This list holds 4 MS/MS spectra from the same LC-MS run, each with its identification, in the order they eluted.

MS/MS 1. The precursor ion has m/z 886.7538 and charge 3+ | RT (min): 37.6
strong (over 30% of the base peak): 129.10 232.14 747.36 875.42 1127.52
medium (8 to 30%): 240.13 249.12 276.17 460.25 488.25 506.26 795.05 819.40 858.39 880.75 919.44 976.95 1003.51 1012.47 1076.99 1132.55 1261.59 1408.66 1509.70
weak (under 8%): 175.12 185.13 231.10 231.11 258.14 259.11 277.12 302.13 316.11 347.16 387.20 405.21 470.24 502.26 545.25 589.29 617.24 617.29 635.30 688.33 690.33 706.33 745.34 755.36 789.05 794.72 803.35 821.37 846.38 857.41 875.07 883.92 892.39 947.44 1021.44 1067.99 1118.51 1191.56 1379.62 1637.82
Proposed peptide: EFKTEADAEKTFEEKQGTEIDGR
Estimated confidence: almost certain
Explained intensity: 79%
Neutral mass: 2657.240 Da
What each peak is: 175.12 -> y1, 231.10 -> internal-TE, 232.14 -> y2, 240.13 -> internal-EK-H2O, 249.12 -> a2, 258.14 -> internal-EK, 259.11 -> b2-H2O, 276.17 -> internal-FK, 277.12 -> b2, 302.13 -> internal-TEA, 316.11 -> internal-EAD, 347.16 -> y3, 387.20 -> b3-H2O, 405.21 -> b3, 460.25 -> y4, 488.25 -> b4-H2O, 502.26 -> y9^2, 506.26 -> b4, 589.29 -> y5, 617.29 -> b5-H2O, 635.30 -> b5, 688.33 -> b6-H2O, 690.33 -> y6, 706.33 -> b6, 747.36 -> y7, 755.36 -> y13^2, 794.72 -> y21^3, 795.05 -> y21^3 iso1, 803.35 -> b7-H2O, 819.40 -> y14^2, 821.37 -> b7, 857.41 -> y8-H2O, 858.39 -> y8-NH3, 875.42 -> y8, 880.75 -> precursor-H2O^3, 883.92 -> y15^2, 892.39 -> b8, 919.44 -> y16^2, 947.44 -> b16-H2O^2, 976.95 -> y17^2, 1003.51 -> y9, 1012.47 -> y18^2, 1021.44 -> b9, 1067.99 -> y19-H2O^2, 1076.99 -> y19^2, 1118.51 -> y20-H2O^2, 1127.52 -> y20^2, 1132.55 -> y10, 1191.56 -> y21^2, 1261.59 -> y11, 1408.66 -> y12, 1509.70 -> y13

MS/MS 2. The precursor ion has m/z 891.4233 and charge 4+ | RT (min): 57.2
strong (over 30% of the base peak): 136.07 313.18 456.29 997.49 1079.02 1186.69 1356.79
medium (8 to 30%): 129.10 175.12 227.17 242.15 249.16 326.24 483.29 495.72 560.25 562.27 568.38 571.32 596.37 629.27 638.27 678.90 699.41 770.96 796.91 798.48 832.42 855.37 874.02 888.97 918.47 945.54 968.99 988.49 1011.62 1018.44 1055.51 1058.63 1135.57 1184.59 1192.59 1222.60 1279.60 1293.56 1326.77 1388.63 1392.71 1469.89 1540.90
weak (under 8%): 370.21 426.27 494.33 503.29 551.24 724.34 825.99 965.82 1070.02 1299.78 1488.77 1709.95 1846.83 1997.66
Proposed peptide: LSTHNGNMYTSSLYGC(cam)LASLLSHHSAQELAGSR
Estimated confidence: almost certain
Explained intensity: 43%
Neutral mass: 3561.664 Da
What each peak is: 136.07 -> Imm-Y, 175.12 -> y1, 227.17 -> internal-LL, 503.29 -> y5, 551.24 -> b10-H2O^2, 560.25 -> b10^2, 638.27 -> b12-H2O^2, 724.34 -> b7, 796.91 -> y15^2, 832.42 -> y16^2, 855.37 -> b8, 888.97 -> y17^2, 918.47 -> y9, 968.99 -> y18^2, 988.49 -> y19-H2O^2, 997.49 -> y19^2, 1018.44 -> b9, 1055.51 -> y10, 1070.02 -> y20-H2O^2, 1079.02 -> y20^2, 1135.57 -> y21^2, 1192.59 -> y11, 1222.60 -> y23^2, 1279.60 -> y12, 1293.56 -> b12, 1388.63 -> b13-H2O, 1392.71 -> y13, 1488.77 -> y14-NH3
Likely also present: LQALGLQLFVKDPALR, charge 2, m/z 891.54; its peaks: 242.15 -> b2, 313.18 -> b3, 426.27 -> b4, 483.29 -> b5, 571.32 -> y5, 596.37 -> b6, 699.41 -> y6, 798.48 -> y7, 1058.63 -> y9, 1186.69 -> y10, 1299.78 -> y11, 1469.89 -> y13

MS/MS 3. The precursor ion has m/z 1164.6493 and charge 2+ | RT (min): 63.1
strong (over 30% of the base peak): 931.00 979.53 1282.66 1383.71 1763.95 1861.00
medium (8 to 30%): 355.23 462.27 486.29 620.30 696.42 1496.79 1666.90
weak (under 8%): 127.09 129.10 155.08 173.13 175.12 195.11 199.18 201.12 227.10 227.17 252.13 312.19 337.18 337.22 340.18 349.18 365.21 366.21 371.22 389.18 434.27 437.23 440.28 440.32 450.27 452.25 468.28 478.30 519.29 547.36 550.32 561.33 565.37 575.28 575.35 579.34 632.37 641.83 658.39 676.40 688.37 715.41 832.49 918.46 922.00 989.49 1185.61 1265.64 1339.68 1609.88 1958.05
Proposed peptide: SLLGPPPGLLTPPVATELSQNAR
Estimated confidence: almost certain
Explained intensity: 75%
Neutral mass: 2327.284 Da
What each peak is: 127.09 -> internal-GP-CO, 155.08 -> internal-GP, 173.13 -> a2, 175.12 -> y1, 195.11 -> internal-PP, 199.18 -> internal-LL-CO, 201.12 -> b2, 227.17 -> internal-LL, 252.13 -> internal-GPP, 312.19 -> internal-LTP, 349.18 -> internal-GPPP, 365.21 -> internal-LGPP, 371.22 -> b4, 440.28 -> a5, 450.27 -> b5-H2O, 462.27 -> internal-PPPGL, 468.28 -> b5, 478.30 -> internal-PPGLL, 575.28 -> y5, 575.35 -> internal-PPPGLL, 579.34 -> internal-PPGLLT, 641.83 -> y12^2, 688.37 -> y6, 832.49 -> b9, 918.46 -> y8, 922.00 -> y18-H2O^2, 931.00 -> y18^2, 979.53 -> y19^2, 989.49 -> y9, 1185.61 -> y11, 1265.64 -> y12-NH3, 1282.66 -> y12, 1383.71 -> y13, 1496.79 -> y14, 1609.88 -> y15, 1666.90 -> y16, 1763.95 -> y17, 1861.00 -> y18, 1958.05 -> y19

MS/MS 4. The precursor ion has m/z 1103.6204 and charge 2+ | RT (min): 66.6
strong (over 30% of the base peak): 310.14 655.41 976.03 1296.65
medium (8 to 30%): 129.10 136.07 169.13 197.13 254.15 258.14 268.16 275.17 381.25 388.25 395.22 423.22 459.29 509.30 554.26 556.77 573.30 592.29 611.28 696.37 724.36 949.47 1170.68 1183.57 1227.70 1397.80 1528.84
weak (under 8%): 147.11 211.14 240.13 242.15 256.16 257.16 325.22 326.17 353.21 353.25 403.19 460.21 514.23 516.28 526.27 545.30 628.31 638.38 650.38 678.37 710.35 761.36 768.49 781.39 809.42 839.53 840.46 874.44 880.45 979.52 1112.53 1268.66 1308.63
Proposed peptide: VGVPPDIMGIGPAYAIPVALQK
Estimated confidence: almost certain
Explained intensity: 70%
Neutral mass: 2205.226 Da
What each peak is: 129.10 -> a2, 136.07 -> Imm-Y, 147.11 -> y1, 169.13 -> internal-VP-CO, 197.13 -> internal-VP, 211.14 -> internal-IP, 242.15 -> internal-LQ, 254.15 -> internal-GVP, 256.16 -> b3, 257.16 -> y2-H2O, 258.14 -> y2-NH3, 268.16 -> internal-IGP, 275.17 -> y2, 310.14 -> internal-PPD, 325.22 -> a4, 326.17 -> internal-PDI, 353.21 -> b4, 381.25 -> internal-AIPV, 388.25 -> y3, 403.19 -> internal-PAYA, 423.22 -> internal-PPDI, 459.29 -> y4, 509.30 -> internal-PVALQ, 514.23 -> internal-PDIMG, 516.28 -> internal-PAYAI, 554.26 -> internal-PPDIM, 611.28 -> internal-PPDIMG, 638.38 -> y6-NH3, 650.38 -> a7, 655.41 -> y6, 678.37 -> b7, 768.49 -> y7, 809.42 -> b8, 839.53 -> y8, 976.03 -> y19^2, 979.52 -> b10, 1170.68 -> y11, 1227.70 -> y12, 1397.80 -> y14, 1528.84 -> y15

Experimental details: Derived from Homo sapiens. The sample: clinical group: histologically normal; time: fetal; material: liver; extract: basic reversed-phase peptide fractionation; method: basic reversed-phase fractionation, LTQ Orbitrap Elite; fraction: 03. Fragmentation = HCD.